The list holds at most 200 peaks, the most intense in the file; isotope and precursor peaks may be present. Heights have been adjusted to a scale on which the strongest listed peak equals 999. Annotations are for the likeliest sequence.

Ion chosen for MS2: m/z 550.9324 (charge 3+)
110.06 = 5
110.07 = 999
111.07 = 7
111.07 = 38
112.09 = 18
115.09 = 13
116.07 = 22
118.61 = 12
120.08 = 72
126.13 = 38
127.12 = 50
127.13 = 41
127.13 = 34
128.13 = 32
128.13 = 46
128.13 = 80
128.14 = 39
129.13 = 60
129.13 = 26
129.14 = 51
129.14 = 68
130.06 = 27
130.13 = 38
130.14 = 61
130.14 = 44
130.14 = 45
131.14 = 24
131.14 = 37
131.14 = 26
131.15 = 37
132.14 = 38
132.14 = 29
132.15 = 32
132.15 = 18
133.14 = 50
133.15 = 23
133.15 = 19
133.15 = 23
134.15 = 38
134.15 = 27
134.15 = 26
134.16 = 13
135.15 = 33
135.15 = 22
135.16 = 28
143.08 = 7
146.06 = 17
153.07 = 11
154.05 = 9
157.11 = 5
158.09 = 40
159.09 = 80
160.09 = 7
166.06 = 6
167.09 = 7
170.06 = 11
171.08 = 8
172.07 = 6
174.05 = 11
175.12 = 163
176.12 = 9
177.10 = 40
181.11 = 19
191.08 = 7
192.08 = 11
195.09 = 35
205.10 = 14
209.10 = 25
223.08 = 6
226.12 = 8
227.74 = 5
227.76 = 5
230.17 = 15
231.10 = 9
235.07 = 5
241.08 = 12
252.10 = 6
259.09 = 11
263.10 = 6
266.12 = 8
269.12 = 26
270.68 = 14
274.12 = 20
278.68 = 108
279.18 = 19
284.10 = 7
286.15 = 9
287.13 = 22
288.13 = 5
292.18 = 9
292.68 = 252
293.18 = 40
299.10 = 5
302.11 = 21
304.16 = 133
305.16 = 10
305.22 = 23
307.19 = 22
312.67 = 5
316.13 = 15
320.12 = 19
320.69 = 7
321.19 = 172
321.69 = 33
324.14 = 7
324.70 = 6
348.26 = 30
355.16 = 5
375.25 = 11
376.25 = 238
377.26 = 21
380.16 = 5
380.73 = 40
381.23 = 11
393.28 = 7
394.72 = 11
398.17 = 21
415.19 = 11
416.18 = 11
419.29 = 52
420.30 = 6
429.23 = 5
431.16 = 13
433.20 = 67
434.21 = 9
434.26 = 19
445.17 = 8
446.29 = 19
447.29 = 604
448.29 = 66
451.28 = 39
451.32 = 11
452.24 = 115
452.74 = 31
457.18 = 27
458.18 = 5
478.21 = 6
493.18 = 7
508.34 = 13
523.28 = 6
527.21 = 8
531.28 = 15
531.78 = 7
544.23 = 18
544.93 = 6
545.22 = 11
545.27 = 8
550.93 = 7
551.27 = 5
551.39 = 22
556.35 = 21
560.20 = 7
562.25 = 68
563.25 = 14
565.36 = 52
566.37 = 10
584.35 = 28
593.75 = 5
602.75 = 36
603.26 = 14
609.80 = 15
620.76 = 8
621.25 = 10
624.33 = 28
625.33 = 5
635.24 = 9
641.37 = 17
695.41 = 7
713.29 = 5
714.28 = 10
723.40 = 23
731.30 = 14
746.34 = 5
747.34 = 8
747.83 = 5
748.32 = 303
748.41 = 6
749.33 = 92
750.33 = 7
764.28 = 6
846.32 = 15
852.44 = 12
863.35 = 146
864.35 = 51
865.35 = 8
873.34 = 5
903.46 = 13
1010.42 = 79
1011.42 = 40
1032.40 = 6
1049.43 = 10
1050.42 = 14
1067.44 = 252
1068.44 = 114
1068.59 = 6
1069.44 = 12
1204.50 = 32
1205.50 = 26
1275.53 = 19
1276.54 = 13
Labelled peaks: y1+ 175.12, y2+ 304.16, y3+ 433.20, y4+ 562.25, y5+ 748.32, y6+ 863.35, y7+ 1010.42, y8+ 1067.44, y9+ 1204.50, y9++ 602.75, y10+ 1275.53, b1+ 376.25, b2+ 447.29, b3+ 584.35, b3++ 292.68, b4+ 641.37, b4++ 321.19, b5++ 394.72, b6+ 903.46, b6++ 452.24, b7++ 545.27, b8++ 609.80, y1-H2O+ 157.11, y1-NH3+ 158.09, y2-H2O+ 286.15, y2-NH3+ 287.13, y3-H2O+ 415.19, y3-NH3+ 416.18, y4-H2O+ 544.23, y4-NH3+ 545.22, y5-NH3+ 731.30, y6-NH3+ 846.32, y8-H2O+ 1049.43, y8-NH3+ 1050.42, y9-H2O++ 593.75, a1+ 348.26, a2+ 419.29, a3+ 556.35, prec-H2O+++ 544.93, prec+++ 550.93, internal-HG-CO 167.09, internal-GF-CO 177.10, internal-AH-CO 181.11, internal-HG 195.09, internal-GF 205.10, internal-AH 209.10, internal-EE-CO 231.10, internal-EE-H2O 241.08, internal-EE 259.09, internal-FD 263.10, internal-AHG 266.12, internal-DW-CO 274.12, internal-WE-CO 288.13, internal-DW 302.11, internal-WE 316.13, internal-GFD 320.12, internal-DWE 431.16, internal-WEE 445.17, internal-HGFD 457.18, internal-DWEE 560.20, Imm-H 110.07, Imm-R-NH3 112.09, Imm-F 120.08, Imm-W 159.09, intact tag 305.22, tag reporter 126.13, tag reporter 127.12, tag reporter 127.13, tag reporter 127.13, tag reporter 128.13, tag reporter 128.13, tag reporter 128.13, tag reporter 128.14, tag reporter 129.13, tag reporter 129.13, tag reporter 129.14, tag reporter 129.14, tag reporter 130.13, tag reporter 130.14, tag reporter 130.14, tag reporter 130.14, tag reporter 131.14, tag reporter 131.14, tag reporter 131.14, tag reporter 131.15, tag reporter 132.14, tag reporter 132.14, tag reporter 132.15, tag reporter 132.15, tag reporter 133.14, tag reporter 133.15, tag reporter 133.15, tag reporter 133.15, tag reporter 134.15, tag reporter 134.15, tag reporter 134.15, tag reporter 134.16, tag reporter 135.15, tag reporter 135.15, tag reporter 135.16, Imm-H 13C 111.07, Imm-W 13C 160.09, y1+ 13C 176.12, b3++ 13C 293.18, y2+ 13C 305.16, b4++ 13C 321.69, b1+ 13C 377.26, a2+ 13C 420.30, y3+ 13C 434.21, b2+ 13C 448.29, b6++ 13C 452.74, internal-HGFD 13C 458.18, prec+++ 13C 551.27, y4+ 13C 563.25, y9++ 13C 603.26, y5+ 13C 749.33, y5+ 13C2 750.33, y6+ 13C 864.35, y6+ 13C2 865.35, y7+ 13C 1011.42, y8+ 13C 1068.44, y8+ 13C2 1069.44, y9+ 13C 1205.50, y10+ 13C 1276.54
Interpretation: (tmtpro)-AAHGFDWEEER
Estimated probability: 99%
Alternatives: n/a
Mods: a TMTpro tag on the N-terminus
Chemical formula: C67[13C]7H104N18[15N]2O23
Error: -0.3 ppm
Matched intensity: 87%
Bond coverage: 10 of 10
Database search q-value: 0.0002
Protein: Condensin complex subunit 1 (NCAPD2, Q15021)
Protein's organism: Homo sapiens
Observed mass: 1649.775 Da

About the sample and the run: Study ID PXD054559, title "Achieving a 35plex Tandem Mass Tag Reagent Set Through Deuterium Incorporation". Sample origin: Homo sapiens. Sample details: material: cells. The protease here was trypsin. The method of fragmentation was HCD.